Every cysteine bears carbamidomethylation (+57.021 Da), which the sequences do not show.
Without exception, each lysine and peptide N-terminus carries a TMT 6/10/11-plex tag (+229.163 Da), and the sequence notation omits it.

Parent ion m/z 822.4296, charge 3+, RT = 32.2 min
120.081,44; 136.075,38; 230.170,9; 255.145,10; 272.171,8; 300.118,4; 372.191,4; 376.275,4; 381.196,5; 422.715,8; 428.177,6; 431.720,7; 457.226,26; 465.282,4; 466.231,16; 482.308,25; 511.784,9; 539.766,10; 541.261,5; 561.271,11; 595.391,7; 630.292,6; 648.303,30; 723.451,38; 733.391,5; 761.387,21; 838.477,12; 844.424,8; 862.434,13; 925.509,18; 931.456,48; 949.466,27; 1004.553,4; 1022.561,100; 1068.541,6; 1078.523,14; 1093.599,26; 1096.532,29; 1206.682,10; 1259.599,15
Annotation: 272.171 (y2), 482.308 (y4), 595.391 (y5), 723.451 (y7), 838.477 (y8), 925.509 (y9), 1022.561 (y10), 511.784 (y10^2+), 1093.599 (y11), 1206.682 (y12), 561.271 (b3), 648.303 (b4), 761.387 (b5), 862.434 (b6), 949.466 (b7), 1096.532 (b8), 1259.599 (b9), 255.145 (y2-NH3), 465.282 (y4-NH3), 1004.553 (y10-H2O), 630.292 (b4-H2O), 844.424 (b6-H2O), 931.456 (b7-H2O), 1078.523 (b8-H2O), 733.391 (a5), 1068.541 (a8), 300.118 (int PSD), 428.177 (int PSDGA), 541.261 (int PSDGAL), 120.081 (F immonium), 136.075 (Y immonium), 230.170 (cleaved tag)
Peptide: ESDSITSFYLAPSDGALPLPR
Confidence: 99%
Formula: C108[13C]4H174N25[15N]O36 | Share of listed intensity explained: 88% | Organism: Chaetomium thermophilum | Observed mass: 2464.267 Da | Order not shown by the fragments: E1-D3, G15-A16, P18-L19, P20-R21

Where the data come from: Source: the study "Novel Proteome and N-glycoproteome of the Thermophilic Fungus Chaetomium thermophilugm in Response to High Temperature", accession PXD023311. The sample analysed here came from Thermochaetoides thermophila. Sample conditions: strain: CGMCC 3.17990; material: mycelium; medium: CCM medium; time: 3 days growth; temperature: 30, 50 and 55 °C mixed in one TMT set; fraction: 1. The proteins were cleaved with trypsin. How were the spectra acquired? On Q Exactive Plus, using HCD.